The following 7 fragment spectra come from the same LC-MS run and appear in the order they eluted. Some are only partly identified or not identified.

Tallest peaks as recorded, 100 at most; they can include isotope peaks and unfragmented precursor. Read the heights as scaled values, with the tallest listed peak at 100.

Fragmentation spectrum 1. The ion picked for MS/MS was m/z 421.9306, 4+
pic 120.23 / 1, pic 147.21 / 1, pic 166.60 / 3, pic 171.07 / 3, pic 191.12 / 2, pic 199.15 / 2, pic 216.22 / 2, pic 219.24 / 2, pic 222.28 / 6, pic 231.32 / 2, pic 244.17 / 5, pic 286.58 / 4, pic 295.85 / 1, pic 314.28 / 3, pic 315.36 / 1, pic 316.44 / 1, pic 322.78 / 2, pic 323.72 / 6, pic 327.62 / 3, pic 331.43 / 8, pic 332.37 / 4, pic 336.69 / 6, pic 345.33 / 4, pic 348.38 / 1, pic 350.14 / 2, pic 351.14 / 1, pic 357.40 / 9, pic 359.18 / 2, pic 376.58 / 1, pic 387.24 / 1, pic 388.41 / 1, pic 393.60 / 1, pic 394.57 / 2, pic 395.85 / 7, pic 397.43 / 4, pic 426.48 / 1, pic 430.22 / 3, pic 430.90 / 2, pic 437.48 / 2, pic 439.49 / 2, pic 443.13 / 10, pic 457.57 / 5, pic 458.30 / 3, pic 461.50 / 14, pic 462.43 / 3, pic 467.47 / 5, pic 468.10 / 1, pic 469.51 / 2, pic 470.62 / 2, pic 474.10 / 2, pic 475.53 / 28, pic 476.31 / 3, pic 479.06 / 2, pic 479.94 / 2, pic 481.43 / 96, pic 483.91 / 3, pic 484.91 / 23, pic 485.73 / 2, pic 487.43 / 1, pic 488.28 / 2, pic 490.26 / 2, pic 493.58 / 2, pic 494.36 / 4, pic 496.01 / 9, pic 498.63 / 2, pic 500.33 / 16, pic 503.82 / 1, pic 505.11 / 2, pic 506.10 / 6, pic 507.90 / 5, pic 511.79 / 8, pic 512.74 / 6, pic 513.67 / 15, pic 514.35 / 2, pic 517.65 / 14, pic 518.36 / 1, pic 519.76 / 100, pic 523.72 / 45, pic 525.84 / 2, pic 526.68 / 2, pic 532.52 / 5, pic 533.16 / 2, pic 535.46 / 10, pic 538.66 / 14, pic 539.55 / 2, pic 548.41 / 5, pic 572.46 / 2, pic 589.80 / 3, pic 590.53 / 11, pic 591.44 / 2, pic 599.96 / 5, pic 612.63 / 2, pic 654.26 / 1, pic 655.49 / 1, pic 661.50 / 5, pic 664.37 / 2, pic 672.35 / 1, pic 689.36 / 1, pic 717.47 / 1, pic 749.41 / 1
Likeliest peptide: no peptide assigned

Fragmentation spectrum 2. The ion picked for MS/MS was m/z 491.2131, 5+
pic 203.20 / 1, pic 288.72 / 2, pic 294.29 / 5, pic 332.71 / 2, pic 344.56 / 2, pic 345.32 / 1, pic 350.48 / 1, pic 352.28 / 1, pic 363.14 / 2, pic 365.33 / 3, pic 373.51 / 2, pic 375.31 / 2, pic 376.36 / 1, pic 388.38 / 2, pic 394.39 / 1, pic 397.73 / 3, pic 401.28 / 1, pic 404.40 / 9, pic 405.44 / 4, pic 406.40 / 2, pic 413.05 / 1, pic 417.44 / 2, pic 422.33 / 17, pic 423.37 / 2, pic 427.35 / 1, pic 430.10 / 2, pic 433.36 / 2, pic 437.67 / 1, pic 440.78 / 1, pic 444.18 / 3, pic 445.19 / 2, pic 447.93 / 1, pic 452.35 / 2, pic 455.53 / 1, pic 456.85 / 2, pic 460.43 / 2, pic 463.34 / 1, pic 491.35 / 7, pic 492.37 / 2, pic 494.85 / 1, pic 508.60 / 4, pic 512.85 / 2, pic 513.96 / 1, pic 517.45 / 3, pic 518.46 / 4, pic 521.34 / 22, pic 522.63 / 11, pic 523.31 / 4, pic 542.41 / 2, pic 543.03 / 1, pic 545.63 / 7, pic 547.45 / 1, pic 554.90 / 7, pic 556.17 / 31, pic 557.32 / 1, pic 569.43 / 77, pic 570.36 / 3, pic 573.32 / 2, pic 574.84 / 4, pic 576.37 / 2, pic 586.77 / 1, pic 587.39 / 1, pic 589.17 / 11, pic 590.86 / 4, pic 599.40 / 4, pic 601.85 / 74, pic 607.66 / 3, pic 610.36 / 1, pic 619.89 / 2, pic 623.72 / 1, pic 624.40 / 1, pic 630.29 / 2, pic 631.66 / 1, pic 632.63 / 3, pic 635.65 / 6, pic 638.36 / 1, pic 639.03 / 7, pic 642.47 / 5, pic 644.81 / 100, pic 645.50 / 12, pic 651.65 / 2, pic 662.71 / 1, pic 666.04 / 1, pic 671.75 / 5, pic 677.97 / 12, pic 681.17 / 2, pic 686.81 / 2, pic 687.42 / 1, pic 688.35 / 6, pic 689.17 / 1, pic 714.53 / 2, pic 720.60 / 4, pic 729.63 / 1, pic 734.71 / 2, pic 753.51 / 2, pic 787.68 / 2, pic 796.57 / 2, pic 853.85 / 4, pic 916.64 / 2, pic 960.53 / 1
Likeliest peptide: TPEVTC[+57.0215]VVVDVSHEDPEVQFK, carrying a calcium ion in place of two protons (+37.947 Da) at an undetermined site, 0.90
Peak labels: y2 (294.29), y3-18 (404.40), y3 (422.33), y3 M+1 (423.37), y4 (521.34), y14^3+ (556.17), b10^2+ or b15^3+ (569.43), y15^3+ (589.17), b6 (688.35), b6 M+1 (689.17)

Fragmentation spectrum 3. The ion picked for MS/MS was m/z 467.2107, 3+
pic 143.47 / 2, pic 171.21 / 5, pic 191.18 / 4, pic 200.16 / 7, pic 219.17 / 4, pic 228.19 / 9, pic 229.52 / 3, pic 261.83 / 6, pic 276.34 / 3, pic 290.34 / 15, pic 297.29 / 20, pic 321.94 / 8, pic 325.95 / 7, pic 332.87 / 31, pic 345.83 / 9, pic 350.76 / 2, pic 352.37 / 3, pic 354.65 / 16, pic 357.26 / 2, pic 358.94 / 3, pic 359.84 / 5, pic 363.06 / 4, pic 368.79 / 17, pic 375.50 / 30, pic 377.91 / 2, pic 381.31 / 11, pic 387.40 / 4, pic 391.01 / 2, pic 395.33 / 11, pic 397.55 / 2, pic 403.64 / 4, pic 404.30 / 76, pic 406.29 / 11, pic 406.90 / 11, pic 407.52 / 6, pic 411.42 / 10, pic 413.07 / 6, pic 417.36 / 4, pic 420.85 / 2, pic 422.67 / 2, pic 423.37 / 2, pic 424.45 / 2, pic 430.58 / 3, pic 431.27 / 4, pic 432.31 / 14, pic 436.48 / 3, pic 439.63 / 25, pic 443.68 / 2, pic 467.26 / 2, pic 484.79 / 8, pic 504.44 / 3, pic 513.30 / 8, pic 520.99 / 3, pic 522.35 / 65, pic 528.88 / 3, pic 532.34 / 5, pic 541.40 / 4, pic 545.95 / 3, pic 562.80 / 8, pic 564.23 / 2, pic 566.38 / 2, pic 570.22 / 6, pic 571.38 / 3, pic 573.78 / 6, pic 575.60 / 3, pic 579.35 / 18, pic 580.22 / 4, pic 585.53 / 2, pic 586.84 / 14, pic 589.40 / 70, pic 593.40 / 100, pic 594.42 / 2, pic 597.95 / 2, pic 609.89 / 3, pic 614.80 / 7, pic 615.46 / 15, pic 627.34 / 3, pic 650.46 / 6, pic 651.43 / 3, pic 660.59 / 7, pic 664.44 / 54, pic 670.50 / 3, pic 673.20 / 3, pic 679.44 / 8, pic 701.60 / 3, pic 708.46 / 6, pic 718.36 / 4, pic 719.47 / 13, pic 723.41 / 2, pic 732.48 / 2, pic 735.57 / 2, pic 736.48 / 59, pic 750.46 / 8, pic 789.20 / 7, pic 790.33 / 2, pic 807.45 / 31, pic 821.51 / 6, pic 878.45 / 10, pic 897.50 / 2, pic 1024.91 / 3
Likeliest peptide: [+57.0215]-AVMDDFAAFVEK, 0.70
Peak labels: b2 (228.19), y5^2+ (297.29), y6^2+ (332.87), y3-18 (357.26), b6^2+ (368.79), y3 (375.50), b7-18^2+ (395.33), b7^2+ (404.30), y7^2+ (406.29), b8^2+ (439.63), y4 (522.35), b10^2+ (562.80), y10^2+ (586.84), b5 (589.40), y5 (593.40), y5 M+1 (594.42), y6 (664.44), b6 (736.48), b7 (807.45), b8 (878.45)

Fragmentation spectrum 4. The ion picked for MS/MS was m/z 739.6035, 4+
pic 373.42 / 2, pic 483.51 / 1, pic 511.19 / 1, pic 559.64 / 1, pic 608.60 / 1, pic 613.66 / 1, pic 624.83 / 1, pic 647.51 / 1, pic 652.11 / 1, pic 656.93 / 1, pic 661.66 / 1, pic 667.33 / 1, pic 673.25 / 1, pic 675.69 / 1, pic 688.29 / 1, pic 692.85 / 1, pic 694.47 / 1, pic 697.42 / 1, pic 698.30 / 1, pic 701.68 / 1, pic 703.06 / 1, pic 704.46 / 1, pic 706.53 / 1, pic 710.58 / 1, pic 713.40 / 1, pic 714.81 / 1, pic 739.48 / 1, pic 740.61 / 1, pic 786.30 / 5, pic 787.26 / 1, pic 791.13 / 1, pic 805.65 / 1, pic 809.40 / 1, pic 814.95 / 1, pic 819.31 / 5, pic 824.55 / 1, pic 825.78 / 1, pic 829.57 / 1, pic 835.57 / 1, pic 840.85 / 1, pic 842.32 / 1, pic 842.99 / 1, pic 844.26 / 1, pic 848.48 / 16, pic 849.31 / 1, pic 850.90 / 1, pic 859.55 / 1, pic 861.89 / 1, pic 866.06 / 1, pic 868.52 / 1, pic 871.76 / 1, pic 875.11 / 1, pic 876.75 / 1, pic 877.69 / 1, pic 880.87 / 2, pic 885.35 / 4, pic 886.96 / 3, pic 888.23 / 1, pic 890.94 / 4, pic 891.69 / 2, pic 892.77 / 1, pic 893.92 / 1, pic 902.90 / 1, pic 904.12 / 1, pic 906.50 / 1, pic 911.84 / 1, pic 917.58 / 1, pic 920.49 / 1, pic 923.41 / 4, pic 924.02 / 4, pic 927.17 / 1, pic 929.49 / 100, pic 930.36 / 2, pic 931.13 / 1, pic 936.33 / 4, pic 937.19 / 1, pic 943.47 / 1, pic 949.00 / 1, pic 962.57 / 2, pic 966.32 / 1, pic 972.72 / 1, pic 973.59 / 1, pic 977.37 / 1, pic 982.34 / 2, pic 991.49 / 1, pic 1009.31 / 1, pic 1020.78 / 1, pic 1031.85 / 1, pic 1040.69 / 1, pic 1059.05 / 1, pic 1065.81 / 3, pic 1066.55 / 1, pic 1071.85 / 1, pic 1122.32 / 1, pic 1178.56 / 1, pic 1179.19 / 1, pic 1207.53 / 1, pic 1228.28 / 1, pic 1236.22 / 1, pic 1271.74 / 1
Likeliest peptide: AVDQSVLLMKPDAELSASSVYNLLPEK, carrying a calcium ion in place of two protons (+37.947 Da) at an undetermined site, 0.90
Peak labels: y21^3+ (786.30), y22^3+ (819.31), y23^3+ (848.48), y24^3+ (890.94), y25^3+ (929.49), y17^2+ (936.33), y26^3+ (962.57), y19^2+ (1065.81)

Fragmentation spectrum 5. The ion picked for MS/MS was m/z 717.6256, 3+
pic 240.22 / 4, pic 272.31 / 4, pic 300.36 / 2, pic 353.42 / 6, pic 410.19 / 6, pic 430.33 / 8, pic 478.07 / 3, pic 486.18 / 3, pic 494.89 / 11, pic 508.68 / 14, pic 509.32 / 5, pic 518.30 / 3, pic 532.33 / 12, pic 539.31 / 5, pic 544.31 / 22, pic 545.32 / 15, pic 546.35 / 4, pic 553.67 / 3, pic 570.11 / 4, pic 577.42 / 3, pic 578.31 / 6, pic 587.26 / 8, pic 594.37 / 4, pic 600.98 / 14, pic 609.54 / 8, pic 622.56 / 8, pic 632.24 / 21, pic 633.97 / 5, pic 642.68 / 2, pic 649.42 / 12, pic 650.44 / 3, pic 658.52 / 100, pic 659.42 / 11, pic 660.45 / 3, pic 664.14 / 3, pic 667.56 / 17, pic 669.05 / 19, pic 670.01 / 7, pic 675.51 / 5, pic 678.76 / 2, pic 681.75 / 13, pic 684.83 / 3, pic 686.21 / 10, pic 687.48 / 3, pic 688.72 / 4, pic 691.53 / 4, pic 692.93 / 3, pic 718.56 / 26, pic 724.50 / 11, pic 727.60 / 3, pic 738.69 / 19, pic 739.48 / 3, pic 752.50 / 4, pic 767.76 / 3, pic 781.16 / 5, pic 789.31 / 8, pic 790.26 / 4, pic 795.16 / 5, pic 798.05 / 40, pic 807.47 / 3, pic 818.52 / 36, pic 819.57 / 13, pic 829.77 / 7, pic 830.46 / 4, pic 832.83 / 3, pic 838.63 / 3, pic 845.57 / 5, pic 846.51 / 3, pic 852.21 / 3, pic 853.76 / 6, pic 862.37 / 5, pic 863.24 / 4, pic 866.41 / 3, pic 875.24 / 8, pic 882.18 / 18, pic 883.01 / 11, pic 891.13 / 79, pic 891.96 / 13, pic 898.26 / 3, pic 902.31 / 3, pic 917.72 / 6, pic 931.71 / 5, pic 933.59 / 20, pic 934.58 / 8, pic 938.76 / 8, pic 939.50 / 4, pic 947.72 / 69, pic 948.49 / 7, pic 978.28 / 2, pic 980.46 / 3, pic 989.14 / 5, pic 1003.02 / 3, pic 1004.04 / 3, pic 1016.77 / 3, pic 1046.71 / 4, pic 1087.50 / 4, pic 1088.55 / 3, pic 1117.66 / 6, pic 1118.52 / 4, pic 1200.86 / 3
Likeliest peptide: unassigned

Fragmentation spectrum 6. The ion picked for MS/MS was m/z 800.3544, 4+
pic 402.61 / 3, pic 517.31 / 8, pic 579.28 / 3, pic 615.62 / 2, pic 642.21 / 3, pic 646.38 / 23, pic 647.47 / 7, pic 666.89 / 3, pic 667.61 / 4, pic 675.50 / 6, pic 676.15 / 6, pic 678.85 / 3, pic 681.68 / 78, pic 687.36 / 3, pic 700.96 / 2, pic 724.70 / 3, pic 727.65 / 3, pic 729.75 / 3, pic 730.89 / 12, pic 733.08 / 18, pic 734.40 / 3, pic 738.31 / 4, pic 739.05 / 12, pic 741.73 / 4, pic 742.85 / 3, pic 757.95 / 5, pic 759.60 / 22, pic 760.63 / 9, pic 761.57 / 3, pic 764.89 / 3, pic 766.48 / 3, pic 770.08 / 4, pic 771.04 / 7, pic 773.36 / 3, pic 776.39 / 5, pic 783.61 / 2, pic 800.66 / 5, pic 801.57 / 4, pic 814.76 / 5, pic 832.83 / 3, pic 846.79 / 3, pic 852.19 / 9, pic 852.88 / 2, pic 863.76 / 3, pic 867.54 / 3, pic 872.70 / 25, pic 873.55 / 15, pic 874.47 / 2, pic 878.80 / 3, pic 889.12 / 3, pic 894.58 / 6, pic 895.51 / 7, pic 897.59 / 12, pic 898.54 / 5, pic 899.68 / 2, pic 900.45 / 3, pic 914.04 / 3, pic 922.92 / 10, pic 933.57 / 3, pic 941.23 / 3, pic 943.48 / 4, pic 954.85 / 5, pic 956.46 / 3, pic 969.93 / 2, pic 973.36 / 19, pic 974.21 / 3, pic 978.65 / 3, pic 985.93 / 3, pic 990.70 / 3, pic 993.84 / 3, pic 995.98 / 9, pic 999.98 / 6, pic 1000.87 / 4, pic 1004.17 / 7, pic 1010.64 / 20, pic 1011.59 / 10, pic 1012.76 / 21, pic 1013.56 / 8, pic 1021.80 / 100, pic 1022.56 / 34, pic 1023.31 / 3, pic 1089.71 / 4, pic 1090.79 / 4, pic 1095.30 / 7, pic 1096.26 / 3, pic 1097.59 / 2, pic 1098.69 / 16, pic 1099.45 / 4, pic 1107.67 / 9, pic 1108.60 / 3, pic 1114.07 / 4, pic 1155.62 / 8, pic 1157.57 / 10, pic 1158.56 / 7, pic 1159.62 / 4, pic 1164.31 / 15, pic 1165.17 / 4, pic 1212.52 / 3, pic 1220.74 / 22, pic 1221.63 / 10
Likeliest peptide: DVDKEFYLFPTVFDENESLLLEDNIR plus a calcium ion in place of two protons (+37.947 Da), site not determined, 0.90
Peak labels: y4 (517.31), y5 (646.38), y5 M+1 (647.47), b6 (734.40), y6 (759.60), y6 M+1 (760.63), y7 (872.70), y7 M+1 (873.55), b7 (897.59), b7 M+1 (898.54), y15^2+ (922.92), y16^2+ (973.36), b8 (1010.64), b8 M+1 (1011.59), y17-18^2+ (1012.76), y17^2+ (1021.80), b18-18^2+ (1098.69), b18^2+ (1107.67), b9 (1157.57), b9 M+1 (1158.56), b19^2+ (1164.31), b20^2+ (1220.74)

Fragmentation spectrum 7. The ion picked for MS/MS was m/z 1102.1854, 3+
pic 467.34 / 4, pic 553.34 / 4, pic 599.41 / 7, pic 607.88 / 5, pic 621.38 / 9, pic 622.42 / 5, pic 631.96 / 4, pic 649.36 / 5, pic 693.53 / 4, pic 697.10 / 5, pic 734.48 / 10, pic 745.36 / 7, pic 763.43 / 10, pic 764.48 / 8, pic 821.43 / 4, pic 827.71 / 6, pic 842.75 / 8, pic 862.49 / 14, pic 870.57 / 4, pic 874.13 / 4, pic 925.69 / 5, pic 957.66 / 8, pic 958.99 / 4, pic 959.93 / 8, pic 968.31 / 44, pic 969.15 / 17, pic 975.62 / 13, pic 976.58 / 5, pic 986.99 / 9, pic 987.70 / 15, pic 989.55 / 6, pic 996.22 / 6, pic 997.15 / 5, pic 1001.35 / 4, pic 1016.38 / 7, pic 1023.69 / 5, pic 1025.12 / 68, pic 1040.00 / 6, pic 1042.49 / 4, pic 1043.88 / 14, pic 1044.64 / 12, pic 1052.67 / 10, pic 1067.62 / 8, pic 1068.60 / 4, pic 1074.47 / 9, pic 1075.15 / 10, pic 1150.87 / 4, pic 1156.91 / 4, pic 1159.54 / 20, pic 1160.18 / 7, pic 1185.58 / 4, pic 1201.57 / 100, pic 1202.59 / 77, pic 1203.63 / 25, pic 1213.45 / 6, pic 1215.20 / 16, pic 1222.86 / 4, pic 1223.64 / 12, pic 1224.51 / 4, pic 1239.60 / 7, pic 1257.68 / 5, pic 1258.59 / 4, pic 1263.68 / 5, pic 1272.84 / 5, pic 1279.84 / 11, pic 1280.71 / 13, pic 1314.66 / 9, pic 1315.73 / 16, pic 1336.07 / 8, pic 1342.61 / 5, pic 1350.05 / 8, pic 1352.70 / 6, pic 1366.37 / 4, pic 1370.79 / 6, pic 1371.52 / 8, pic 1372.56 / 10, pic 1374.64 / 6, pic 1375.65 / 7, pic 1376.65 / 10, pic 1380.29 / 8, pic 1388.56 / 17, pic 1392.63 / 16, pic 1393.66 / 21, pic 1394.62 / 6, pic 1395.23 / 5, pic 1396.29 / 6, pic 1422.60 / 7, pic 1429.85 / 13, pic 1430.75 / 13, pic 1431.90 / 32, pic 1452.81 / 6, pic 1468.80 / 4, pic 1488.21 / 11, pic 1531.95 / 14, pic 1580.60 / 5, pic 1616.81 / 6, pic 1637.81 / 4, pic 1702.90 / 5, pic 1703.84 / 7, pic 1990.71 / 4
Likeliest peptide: QDSLSSQNQLGVLPLSWDIPELVNMGQWK with a sodium ion in place of a proton (+21.982 Da); the site is not settled, 0.90
Peak labels: y5 (649.36), b14^2+ (734.48), y6-18 (745.36), y6 (763.43), y7 (862.49), y16^2+ (968.31), y8 (975.62), y8 M+1 (976.58), b18-18^2+ (986.99), b18^2+ (996.22), b19-18^2+ (1043.88), b19^2+ (1052.67), y18^2+ (1074.47), y20^2+ (1159.54), y10 (1201.57), y10 M+1 (1202.59), b12-18 (1239.60), b12 (1257.68), b12 M+1 (1258.59), y11 (1314.66), b13-18 (1352.70), b13 (1370.79), y26^2+ (1488.21), y13 (1637.81)

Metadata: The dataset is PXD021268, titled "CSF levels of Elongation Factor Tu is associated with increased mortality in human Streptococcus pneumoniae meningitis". Taxonomy: Homo sapiens. Experimental condition: material: cerebrospinal fluid; clinical group: pneumococcal meningitis; time: hospital admission, before antibiotics. Enzymatic digestion was performed using trypsin. The instrument was LTQ Orbitrap, and the fragmentation method was CID. Fragment m/z values are accurate only to about 0.5.